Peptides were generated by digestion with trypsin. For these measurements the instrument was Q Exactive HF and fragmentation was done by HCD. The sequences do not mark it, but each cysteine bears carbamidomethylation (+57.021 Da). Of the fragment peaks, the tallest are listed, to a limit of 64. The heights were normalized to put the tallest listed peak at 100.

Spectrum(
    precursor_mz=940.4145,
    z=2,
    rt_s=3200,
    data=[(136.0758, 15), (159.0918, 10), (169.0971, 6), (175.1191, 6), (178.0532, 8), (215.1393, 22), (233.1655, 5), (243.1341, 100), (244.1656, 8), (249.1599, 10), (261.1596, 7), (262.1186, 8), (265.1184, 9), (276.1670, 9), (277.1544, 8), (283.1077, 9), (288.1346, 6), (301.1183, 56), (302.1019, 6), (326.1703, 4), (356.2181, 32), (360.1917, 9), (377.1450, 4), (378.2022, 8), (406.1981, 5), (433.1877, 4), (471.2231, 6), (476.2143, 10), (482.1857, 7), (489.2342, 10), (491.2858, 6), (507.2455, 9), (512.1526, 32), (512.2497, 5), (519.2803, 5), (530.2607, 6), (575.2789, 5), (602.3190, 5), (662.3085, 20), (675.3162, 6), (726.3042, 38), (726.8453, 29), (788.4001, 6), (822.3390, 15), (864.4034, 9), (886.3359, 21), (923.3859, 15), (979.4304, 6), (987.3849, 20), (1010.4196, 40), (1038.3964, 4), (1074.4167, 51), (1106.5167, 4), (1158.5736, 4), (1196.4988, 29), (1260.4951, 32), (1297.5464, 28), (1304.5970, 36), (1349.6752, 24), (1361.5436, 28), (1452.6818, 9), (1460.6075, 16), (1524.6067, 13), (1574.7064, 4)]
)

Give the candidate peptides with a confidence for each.
IEIYTWSTCPFCM(ox)R - 99%

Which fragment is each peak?
immonium Y at 136.08 | immonium W at 159.09 | y1 at 175.12 | a2 at 215.14 | b2 at 243.13 | int(IY-28) at 249.16 | int(YT) at 265.12 | int(IY) at 277.15 | int(TW) at 288.13 | b3 at 356.22 | int(IYT-18) at 360.19 | int(IYT) at 378.20 | int(EIY) at 406.20 | int(TWST) at 476.21 | y3 at 482.19 | a4 at 491.29 | int(EIYT) at 507.25 | b4 at 519.28 | b5-18 at 602.32 | y5-64 at 662.31 | y5 at 726.30 | b6-18 at 788.40 | y6-64 at 822.34 | y6 at 886.34 | y7-64 at 923.39 | y7 at 987.38 | y8-64 at 1010.42 | y8 at 1074.42 | y9-64 at 1196.50 | y9 at 1260.50 | y10-64 at 1297.55 | y10 at 1361.54 | y11-64 at 1460.61 | y11 at 1524.61

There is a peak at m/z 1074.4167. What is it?
That peak, m/z 1074.4167, is y8: the last 8 residues (STCPFCMR), charge 1+.